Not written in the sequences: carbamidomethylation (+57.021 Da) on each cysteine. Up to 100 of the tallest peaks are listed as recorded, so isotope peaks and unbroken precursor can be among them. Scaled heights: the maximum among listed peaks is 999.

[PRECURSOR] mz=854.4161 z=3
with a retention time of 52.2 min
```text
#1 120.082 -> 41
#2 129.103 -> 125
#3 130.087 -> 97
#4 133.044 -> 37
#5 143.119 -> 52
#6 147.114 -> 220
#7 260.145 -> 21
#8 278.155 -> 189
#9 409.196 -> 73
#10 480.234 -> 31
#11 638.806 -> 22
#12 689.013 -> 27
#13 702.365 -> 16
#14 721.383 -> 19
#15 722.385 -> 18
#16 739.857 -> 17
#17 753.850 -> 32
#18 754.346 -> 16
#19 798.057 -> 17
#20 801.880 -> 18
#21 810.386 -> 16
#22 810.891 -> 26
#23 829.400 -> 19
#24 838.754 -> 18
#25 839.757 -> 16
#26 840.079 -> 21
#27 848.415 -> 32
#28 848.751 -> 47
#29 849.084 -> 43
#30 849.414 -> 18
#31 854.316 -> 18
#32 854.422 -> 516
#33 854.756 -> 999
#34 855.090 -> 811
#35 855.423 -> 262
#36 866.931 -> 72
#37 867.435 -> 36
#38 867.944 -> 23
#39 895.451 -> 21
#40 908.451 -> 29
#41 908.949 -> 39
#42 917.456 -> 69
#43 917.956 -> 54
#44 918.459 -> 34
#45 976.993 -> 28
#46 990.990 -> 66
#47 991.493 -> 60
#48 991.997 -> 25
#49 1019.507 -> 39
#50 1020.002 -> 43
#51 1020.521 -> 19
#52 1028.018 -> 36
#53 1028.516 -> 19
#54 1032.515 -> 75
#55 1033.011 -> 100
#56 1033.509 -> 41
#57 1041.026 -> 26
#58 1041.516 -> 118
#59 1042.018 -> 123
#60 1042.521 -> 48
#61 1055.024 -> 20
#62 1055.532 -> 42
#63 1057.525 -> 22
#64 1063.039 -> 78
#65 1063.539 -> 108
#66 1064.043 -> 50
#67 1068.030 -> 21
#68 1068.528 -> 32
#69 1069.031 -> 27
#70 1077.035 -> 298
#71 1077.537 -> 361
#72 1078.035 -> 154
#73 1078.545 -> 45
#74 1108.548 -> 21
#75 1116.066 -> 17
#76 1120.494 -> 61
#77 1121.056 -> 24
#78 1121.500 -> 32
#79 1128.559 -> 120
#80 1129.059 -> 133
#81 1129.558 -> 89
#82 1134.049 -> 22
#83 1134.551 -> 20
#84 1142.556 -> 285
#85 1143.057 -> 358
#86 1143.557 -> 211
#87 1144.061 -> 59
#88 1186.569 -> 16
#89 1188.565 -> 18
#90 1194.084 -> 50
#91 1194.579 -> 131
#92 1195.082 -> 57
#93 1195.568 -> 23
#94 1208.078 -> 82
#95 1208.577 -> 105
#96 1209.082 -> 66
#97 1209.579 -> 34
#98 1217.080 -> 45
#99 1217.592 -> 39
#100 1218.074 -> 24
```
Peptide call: GLCTGCSRLDRTEIITFTAMMK
Conf.: 0.99
Modifications: only the fixed ones; Calculated mass: 2560.2270 Da; Share of listed intensity explained: 83%; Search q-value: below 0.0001; Measured neutral mass: 2560.226 Da; Residues whose order the peaks leave open: G1-C3, T4-D10, T12-E13
Explained peaks:
| m/z | ion |
|---|---|
| 120.082 | imm. F |
| 129.103 | y1-H2O |
| 130.087 | y1-NH3 |
| 133.044 | imm. C(cam) |
| 143.119 | a2 |
| 147.114 | y1 |
| 260.145 | y2-H2O |
| 278.155 | y2 |
| 409.196 | y3 |
| 480.234 | y4 |
| 638.806 | b11++ |
| 721.383 | y12++ |
| 753.850 | b13++ |
| 754.346 | b13++ isotope |
| 801.880 | b14-NH3++ |
| 810.386 | b14++ |
| 810.891 | b14++ isotope |
| 829.400 | y7 |
| 848.415 | p-H2O+++ |
| 848.751 | p-H2O+++ isotope |
| 849.084 | p-H2O+++ 2nd isotope |
| 849.414 | p-H2O+++ 3rd isotope |
| 854.422 | p+++ |
| 854.756 | p+++ isotope |
| 855.090 | p+++ 2nd isotope |
| 855.423 | p+++ 3rd isotope |
| 866.931 | b15++ |
| 867.435 | b15++ isotope |
| 867.944 | b15++ 2nd isotope |
| 908.451 | b16-H2O++ |
| 908.949 | b16-NH3++ |
| 917.456 | b16++ |
| 917.956 | b16++ isotope |
| 918.459 | b16++ 2nd isotope |
| 990.990 | b17++ |
| 991.493 | b17++ isotope |
| 991.997 | b17++ 2nd isotope |
| 1028.018 | y17-H2O++ |
| 1028.516 | y17-H2O++ isotope |
| 1032.515 | b18-H2O++ |
| 1033.011 | b18-H2O++ isotope |
| 1033.509 | b18-H2O++ 2nd isotope |
| 1041.516 | b18++ |
| 1042.018 | b18++ isotope |
| 1042.521 | b18++ 2nd isotope |
| 1068.030 | b19-H2O++ |
| 1068.528 | b19-NH3++ |
| 1069.031 | b19-NH3++ isotope |
| 1077.035 | b19++ |
| 1077.537 | b19++ isotope |
| 1078.035 | b19++ 2nd isotope |
| 1078.545 | b19++ 3rd isotope |
| 1116.066 | y19++ |
| 1120.494 | b10 |
| 1121.500 | b10 isotope |
| 1134.049 | b20-NH3++ |
| 1134.551 | b20-NH3++ isotope |
| 1142.556 | b20++ |
| 1143.057 | b20++ isotope |
| 1143.557 | b20++ 2nd isotope |
| 1144.061 | b20++ 3rd isotope |
| 1208.078 | b21++ |
| 1208.577 | b21++ isotope |
| 1209.082 | b21++ 2nd isotope |
| 1209.579 | b21++ 3rd isotope |

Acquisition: Digestion protease: trypsin. Data were collected with HCD fragmentation on Orbitrap Exploris 480.